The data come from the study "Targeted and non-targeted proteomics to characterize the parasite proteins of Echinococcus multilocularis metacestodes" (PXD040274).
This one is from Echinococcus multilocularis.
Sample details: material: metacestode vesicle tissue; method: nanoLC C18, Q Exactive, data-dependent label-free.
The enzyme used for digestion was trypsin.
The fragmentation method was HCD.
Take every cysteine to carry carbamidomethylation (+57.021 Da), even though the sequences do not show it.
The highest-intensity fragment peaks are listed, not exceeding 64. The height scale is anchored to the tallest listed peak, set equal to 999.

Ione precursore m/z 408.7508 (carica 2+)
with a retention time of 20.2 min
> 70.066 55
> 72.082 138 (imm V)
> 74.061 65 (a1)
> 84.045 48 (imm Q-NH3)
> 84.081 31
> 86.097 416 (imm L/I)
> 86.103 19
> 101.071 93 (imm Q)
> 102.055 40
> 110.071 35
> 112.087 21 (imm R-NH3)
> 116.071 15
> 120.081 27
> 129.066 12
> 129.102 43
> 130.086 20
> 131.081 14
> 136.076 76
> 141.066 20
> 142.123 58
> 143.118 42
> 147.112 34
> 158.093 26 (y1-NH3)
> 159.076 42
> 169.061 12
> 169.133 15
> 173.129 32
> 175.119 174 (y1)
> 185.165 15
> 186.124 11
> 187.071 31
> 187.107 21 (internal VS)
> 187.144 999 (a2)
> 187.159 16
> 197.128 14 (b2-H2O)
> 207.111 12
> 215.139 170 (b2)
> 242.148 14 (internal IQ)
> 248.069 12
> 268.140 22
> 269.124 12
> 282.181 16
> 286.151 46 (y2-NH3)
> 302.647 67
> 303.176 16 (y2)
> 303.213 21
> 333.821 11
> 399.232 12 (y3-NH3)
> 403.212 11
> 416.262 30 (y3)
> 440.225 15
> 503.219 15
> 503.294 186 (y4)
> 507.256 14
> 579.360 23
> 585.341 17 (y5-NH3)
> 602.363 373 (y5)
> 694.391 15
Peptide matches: {"TIVSIQR": "high, 99%"}
PTMs: none; Elemental formula: C35H65N11O11; Matched intensity: 75%; Bond coverage: 5 of 6; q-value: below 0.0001; Precursor neutral mass: 815.487 Da; Residues whose order the peaks leave open: T1-I2